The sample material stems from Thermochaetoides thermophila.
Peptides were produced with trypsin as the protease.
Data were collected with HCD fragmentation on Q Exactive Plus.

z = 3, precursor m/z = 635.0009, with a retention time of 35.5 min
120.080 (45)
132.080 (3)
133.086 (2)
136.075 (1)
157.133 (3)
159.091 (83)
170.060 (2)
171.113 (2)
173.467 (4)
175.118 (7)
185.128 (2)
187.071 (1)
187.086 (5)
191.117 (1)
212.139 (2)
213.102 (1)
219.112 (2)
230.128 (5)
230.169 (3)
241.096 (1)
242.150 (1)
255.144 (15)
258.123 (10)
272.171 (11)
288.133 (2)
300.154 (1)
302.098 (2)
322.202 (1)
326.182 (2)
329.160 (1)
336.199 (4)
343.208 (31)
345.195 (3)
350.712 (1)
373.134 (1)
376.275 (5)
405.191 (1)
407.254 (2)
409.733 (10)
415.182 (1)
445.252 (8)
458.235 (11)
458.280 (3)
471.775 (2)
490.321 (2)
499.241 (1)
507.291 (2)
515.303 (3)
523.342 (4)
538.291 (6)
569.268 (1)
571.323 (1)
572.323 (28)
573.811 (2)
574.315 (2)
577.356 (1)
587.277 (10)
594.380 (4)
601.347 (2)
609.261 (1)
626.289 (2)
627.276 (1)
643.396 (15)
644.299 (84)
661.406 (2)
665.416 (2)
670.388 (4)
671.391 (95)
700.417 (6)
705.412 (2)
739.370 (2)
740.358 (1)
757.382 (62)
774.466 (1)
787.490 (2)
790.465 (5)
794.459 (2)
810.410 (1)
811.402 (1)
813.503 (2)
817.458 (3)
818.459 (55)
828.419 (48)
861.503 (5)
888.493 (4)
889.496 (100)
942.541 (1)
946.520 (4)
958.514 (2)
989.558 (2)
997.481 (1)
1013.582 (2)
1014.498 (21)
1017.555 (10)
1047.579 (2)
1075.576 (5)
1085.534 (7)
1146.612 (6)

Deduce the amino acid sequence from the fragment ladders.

A neutral mass of 1901.981 Da follows from the precursor at m/z 635.0009 with charge 3+.

y series read C-terminus first; origin at water plus a proton (19.018):
y1 175.118: +156.100 = R
y2 272.171: +97.053 = P
y3 343.208: +71.037 = A
y4 458.235: +115.027 = D
y5 587.277: +129.042 = E
y6 644.299: +57.022 = G
y7 757.382: +113.083 = L/I
y8 828.419: +71.037 = A
y9 1014.498: +186.079 = W
y10 1085.534: +71.036 = A
Interval from the last y ion to the full peptide (MH+): 817.45 = an unassigned stretch

Beginning at a proton (1.007), read the b ions from the N-terminus:
b1 345.195: +344.188 = D with the terminal +229.16
b2 458.280: +113.085 = L/I
b3 515.303: +57.023 = G
b4 572.323: +57.020 = G
b5 671.391: +99.068 = V
b6 818.459: +147.068 = F
b7 889.496: +71.037 = A
b8 1075.576: +186.080 = W
b9 1146.612: +71.036 = A

Spectrum assigned to [TMT6plex]-DLGGVFAWALGEDAPR (calc. 1901.984 Da). The mass differences alone cannot distinguish L from I.

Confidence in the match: 99%
Fragment assignments:
175.118  y1 +R
272.171  y2 +P
343.208  y3 +A
458.235  y4 +D
587.277  y5 +E
644.299  y6 +G
757.382  y7 +L
828.419  y8 +A
1014.498  y9 +W
1085.534  y10 +A
345.195  b1 +[TMT6plex]-D
458.280  b2 +L
515.303  b3 +G
572.323  b4 +G
671.391  b5 +V
818.459  b6 +F
889.496  b7 +A
1075.576  b8 +W
1146.612  b9 +A
255.144  y2-17
326.182  y3-17
569.268  y5-18
626.289  y6-18
627.276  y6-17
739.370  y7-18
740.358  y7-17
810.410  y8-18
499.241  y9-17^2
643.396  a5
790.465  a6
861.503  a7
1047.579  a8
157.133  internal AL-28
171.113  internal LG
185.128  internal AL
187.071  internal GE
191.117  internal FA-28
219.112  internal FA
230.128  internal AW-28
242.150  internal ALG
258.123  internal AW
300.154  internal LGE
302.098  internal GED
329.160  internal AWA
373.134  internal GEDA
405.191  internal FAW
415.182  internal LGED
120.080  F immonium
159.091  W immonium
230.169  cleaved tag